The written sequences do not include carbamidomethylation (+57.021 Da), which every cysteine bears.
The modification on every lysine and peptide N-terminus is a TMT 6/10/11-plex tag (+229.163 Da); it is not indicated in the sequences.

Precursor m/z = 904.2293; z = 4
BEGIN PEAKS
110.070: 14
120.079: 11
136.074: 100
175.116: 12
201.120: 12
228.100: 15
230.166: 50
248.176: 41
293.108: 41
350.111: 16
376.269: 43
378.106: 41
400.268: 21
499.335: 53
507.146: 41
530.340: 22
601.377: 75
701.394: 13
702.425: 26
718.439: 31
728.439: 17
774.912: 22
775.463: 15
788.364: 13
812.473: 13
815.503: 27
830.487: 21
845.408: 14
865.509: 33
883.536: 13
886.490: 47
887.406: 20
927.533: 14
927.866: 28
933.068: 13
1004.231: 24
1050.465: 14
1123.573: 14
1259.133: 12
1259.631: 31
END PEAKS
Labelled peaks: y1+ at 376.269, b2+ at 400.268, b3+ at 499.335, b6+ at 830.487, b7+ at 927.533, b6-H2O+ at 812.473, Imm-F at 120.079, intact tag at 230.166
Candidates, best first:
1. VAVPFSPAVGVDFELESFSERKEEEK selected as M+1 (prob. 40%)

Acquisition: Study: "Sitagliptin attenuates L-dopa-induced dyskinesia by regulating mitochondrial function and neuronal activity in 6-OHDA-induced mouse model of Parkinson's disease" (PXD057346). The sample comes from Mus musculus. Proteins were proteolysed with trypsin. Acquisition: HCD on Orbitrap Exploris 240.